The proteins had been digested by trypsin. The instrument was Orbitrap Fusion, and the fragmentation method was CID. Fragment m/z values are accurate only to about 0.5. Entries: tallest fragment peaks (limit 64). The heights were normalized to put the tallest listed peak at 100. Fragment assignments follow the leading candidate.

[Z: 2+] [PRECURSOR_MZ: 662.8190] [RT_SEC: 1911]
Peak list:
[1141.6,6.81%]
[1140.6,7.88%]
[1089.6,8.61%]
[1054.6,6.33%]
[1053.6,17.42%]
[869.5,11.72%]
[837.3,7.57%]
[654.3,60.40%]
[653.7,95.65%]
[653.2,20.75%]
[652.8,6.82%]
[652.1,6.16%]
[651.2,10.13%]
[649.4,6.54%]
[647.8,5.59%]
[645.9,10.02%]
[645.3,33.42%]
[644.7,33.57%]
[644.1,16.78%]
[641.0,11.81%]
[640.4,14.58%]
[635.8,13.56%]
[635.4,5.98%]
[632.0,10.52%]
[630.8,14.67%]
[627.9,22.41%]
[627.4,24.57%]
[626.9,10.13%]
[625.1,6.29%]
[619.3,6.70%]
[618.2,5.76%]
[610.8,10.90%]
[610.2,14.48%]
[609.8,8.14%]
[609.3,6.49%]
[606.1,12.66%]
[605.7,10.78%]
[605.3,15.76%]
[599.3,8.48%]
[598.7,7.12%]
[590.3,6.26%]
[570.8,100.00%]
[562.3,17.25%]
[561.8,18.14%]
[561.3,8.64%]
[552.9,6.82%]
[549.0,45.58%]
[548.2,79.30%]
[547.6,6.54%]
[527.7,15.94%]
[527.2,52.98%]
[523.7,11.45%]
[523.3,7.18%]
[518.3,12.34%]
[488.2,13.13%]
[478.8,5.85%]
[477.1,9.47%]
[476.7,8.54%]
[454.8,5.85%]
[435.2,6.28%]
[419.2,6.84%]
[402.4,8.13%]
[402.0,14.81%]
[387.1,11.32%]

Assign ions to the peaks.
387.1 is y3 +PDR | 488.2 is y4 +T | 869.5 is y7 +PFH | 435.2 is y7++ | 478.8 is y8++ +S | 1053.6 is y9 +P | 527.2 is y9++ | 1140.6 is y10 +S | 570.8 is y10++ | 619.3 is y11++ +P | 837.3 is b8 | 518.3 is b10++ or y9-H2O++ | 653.7 is prec-H2O++ | 1054.6 is y9 13C | 1141.6 is y10 13C

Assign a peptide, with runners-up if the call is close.
  SPSPSPFHTPDR, very strong

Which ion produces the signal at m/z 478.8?
The ion observed at m/z 478.8 is y8++. It represents the last 8 residues (SPFHTPDR), charge 2+.

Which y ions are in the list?
y3, y4, y7, y8, y9, y10 and y11.

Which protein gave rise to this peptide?
Phospholipase-like protein (PEARLI 4) family protein (At4g38550, A0A1P8B5D8), residues 160 to 171; the same sequence is also encoded elsewhere (other genes: 4).

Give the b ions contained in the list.
b8.